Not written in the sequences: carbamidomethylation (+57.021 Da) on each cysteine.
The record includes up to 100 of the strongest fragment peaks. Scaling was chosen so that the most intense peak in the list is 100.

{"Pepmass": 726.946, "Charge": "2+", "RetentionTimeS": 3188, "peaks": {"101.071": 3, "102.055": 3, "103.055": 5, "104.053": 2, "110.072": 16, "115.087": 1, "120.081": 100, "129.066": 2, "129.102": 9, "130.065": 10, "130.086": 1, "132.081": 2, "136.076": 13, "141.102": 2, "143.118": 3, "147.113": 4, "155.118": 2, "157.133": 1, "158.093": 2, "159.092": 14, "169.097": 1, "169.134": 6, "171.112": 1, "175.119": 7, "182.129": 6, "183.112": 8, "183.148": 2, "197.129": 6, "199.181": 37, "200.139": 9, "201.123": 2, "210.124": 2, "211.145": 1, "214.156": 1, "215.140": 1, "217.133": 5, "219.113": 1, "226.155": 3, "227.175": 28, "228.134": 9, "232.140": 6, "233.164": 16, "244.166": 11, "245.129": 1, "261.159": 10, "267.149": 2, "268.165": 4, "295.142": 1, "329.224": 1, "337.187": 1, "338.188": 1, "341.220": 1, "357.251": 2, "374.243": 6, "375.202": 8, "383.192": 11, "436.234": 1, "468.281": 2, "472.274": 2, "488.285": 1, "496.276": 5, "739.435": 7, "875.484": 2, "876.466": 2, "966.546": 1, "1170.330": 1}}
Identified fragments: 147.113 [y1 +K] | 244.166 [y2 +P] | 357.251 [y3 +L] | 472.274 [y4 +D] | 739.435 [y7 +PVA] | 227.175 [b2 +LI] | 374.243 [b3 +F] | 129.102 [y1-H2O] | 130.086 [y1-NH3] | 226.155 [y2-H2O] | 199.181 [a2] | 143.118 [VA-CO internal] | 169.134 [PV-CO internal] | 171.112 [VA internal] | 183.148 [LP-CO internal] | 197.129 [PV internal] | 200.139 [IN-CO internal] | 211.145 [LP internal] | 228.134 [IN internal] | 233.164 [IF-CO internal] | 261.159 [IF internal] | 268.165 [PVA internal] | 341.220 [INL internal] | 375.202 [FIN internal] | 383.192 [PVAD internal] | 488.285 [IFIN internal] | 496.276 [PVADL internal] | 120.081 [imm(F)]
Leading candidate: LIFINLPVADLPK
Probability correct: 0.99
Runners-up: none found
Mods: none
Elemental formula: C71H117N15O17
Theoretical neutral mass: 1451.8752 Da
Explained intensity: 69%
Backbone bonds with an ion: 7 of 12
Protein: Lactoylglutathione lyase (F7D13_04425, A0ABX6EEV9)
Observed mass: 1451.877 Da
Order taken from the database: I4-L6, P7-A9

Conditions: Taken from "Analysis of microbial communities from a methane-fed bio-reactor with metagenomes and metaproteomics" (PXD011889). The sample: organism: bioreactor microbial community (Methylocystis, Pseudoxanthomonas, Meiothermus); treatment: methane with selenate as electron acceptor. Proteins were cut into peptides with trypsin. Acquisition details: instrument Q Exactive Plus, fragmentation HCD.